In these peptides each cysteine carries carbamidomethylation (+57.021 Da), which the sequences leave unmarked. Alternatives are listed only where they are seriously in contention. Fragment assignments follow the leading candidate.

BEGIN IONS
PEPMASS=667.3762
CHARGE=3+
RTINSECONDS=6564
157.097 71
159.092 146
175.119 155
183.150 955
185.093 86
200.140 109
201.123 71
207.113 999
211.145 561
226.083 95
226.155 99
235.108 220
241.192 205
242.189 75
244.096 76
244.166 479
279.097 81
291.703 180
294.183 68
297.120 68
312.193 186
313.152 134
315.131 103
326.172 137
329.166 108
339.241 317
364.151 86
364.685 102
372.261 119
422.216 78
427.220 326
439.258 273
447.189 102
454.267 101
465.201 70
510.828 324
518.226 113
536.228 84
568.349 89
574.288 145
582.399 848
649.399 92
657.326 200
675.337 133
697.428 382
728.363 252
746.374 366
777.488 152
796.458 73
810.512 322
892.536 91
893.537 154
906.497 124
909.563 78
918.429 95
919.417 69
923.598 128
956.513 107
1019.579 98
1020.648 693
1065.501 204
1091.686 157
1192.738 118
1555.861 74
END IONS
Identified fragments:
ion	m/z
int PI-CO	183.150
a(2)	207.113
int PI	211.145
y(2)-H2O	226.155
b(2)	235.108
int LK	242.189
y(2)	244.166
y(5)^2+	291.703
int PIT-H2O	294.183
int PIT	312.193
int IDP	326.172
int PLK	339.241
int TDF	364.151
y(3)	372.261
int PITD	427.220
int PLID	439.258
int DPLK	454.267
int TDFT	465.201
y(9)^2+	510.828
int PITDF	574.288
y(5)	582.399
int PITDFT	675.337
y(6)	697.428
y(7)	810.512
y(8)	923.598
y(9)	1020.648
y(10)	1091.686
y(11)	1192.738
Candidate sequences: {"AYPITDFTAPLIDPLKPK": 0.99}
Modifications: none
Elemental formula: C96H150N20O26
Calculated mass: 1999.1030 Da
Matched intensity: 66%
Backbone bonds with an ion: 10 of 17
Precursor neutral mass: 1999.107 Da
Order not fixed by the main ion series: A1-Y2, P3-F7, P14-L15, P17-K18

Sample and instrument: The material is from Bombyx mori. Recorded for this sample: material: whole animal; time: pupa, day 3 post-pupation; stage: pupa. Peptides were generated by digestion with trypsin. How were the spectra acquired? On Orbitrap Exploris 480, using HCD.